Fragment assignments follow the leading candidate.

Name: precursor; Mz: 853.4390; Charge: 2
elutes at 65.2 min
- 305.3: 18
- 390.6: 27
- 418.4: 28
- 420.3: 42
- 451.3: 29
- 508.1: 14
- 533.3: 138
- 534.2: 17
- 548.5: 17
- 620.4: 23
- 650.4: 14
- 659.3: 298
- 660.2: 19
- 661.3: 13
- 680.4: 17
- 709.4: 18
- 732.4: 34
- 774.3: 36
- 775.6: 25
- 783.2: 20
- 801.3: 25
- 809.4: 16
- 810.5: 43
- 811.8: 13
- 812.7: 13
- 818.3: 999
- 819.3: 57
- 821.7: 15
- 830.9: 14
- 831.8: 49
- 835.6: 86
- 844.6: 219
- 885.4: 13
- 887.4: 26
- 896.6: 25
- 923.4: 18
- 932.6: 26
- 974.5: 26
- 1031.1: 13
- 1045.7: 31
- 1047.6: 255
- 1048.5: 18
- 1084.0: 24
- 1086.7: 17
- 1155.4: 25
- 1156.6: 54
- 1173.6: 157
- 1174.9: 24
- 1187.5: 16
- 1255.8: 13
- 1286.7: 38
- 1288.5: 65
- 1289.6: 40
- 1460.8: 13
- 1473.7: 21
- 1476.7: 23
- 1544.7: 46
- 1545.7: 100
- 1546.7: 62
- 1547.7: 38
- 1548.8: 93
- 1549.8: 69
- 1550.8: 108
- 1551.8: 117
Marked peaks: 659.3: y5; 1047.6: b7; 844.6: precursor-H2O^2; 1173.6: y10; 533.3: b2; 1288.5: y11; 1156.6: y10-NH3; 1289.6: y11+i; 774.3: y6; 732.4: b4; 418.4: b1; 932.6: b6; 974.5: y8; 887.4: y7; 801.3: b5-H2O; 660.2: y5+i; 1048.5: b7+i; 534.2: b2+i
Top candidate: [TMTpro]-IDQASLDYSYAR
Est. probability: 99%
Next best: n/a
Mods: a TMTpro tag on the N-terminus
Formula: C69[13C]7H117N17[15N]2O25
Theoretical neutral mass: 1704.8644 Da
Matched intensity: 37%
Cleavages seen: 6 of 11
Protein: RAB6-interacting golgin (GORAB, Q5T7V8)
Protein positions: 210-221
Taxon: Homo sapiens
Residues whose order the peaks leave open: Q3-A4, Y8-R12

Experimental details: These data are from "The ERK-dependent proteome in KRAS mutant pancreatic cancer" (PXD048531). The analysed material came from Homo sapiens. Experimental condition: material: cultured cells; health: pancreatic ductal adenocarcinoma (KRAS mutant); extract: total peptides (global proteome); multiplexed conditions: SCH772984 1 uM vs vehicle (DMSO), 1 h and 24 h; fraction: 16. Digest: trypsin. Mass spectrometer: Orbitrap Fusion Lumos. Fragmentation method: CID. Fragment masses are of low resolution, good to about 0.5 m/z.